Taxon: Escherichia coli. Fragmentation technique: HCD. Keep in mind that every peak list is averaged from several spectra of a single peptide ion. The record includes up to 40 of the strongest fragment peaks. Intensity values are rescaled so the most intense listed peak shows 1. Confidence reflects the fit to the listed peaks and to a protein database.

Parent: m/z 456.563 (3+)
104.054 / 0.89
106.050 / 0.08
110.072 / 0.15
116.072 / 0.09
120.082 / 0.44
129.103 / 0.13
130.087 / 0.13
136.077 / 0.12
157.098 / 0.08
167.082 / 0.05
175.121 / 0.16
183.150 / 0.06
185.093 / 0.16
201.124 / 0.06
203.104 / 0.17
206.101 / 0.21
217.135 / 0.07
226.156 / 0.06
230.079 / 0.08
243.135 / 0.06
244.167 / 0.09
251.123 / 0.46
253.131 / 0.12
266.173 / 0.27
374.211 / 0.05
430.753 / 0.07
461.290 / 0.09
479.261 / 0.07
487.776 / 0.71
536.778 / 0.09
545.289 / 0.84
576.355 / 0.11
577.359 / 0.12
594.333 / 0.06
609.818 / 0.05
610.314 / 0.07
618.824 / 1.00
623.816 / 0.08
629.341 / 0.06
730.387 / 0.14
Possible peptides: {"MFDNLTDRLSR": 0.99}
PTMs: none
Cleavages seen: 7 of 10
From protein: Signal recognition particle protein (ffh, P0AGD7)
Residues: 1-11
Peaks accounted for: 175.12 [y1], 266.17 [y4++], 374.21 [y6++], 430.75 [y7++], 487.78 [y8++], 545.29 [y9++], 618.82 [y10++], 629.34 [y5-NH3], 730.39 [y6-NH3], 479.26 [y8-NH3++], 536.78 [y9-NH3++], 609.82 [y10-H2O++], 610.31 [y10-NH3++], 251.12 [a2], 201.12 [internal-LS], 230.08 [internal-DN], 104.05 [M immonium], 120.08 [F immonium]